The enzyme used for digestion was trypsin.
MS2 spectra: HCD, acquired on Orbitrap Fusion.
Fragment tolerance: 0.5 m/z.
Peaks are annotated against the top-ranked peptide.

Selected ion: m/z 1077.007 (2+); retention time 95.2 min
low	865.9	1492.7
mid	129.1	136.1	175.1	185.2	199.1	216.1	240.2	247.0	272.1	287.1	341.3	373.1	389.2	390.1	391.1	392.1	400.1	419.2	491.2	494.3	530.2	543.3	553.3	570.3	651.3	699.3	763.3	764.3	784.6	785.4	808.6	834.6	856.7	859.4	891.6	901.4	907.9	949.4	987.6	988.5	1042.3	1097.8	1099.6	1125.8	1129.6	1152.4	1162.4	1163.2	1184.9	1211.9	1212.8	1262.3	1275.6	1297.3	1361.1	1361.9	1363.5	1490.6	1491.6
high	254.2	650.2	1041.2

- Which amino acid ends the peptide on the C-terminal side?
  Lysine, symbol K.

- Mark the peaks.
  390.1	y_3
553.3	y_4
650.2	y_5
763.3	y_6
949.4	y_7
1490.6	y_12
1041.2	y_17 2+
272.1	b_3
419.2	b_4
129.1	y_1-H2O
373.1	y_3-NH3
254.2	b_3-H2O
530.2	b_5-H2O
136.1	imm(Y)
651.3	y_5 M+1
1491.6	y_12 M+1

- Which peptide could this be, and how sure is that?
  1. ATVFEDPELSDWLPYQDK	99%

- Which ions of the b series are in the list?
  b3 and b4.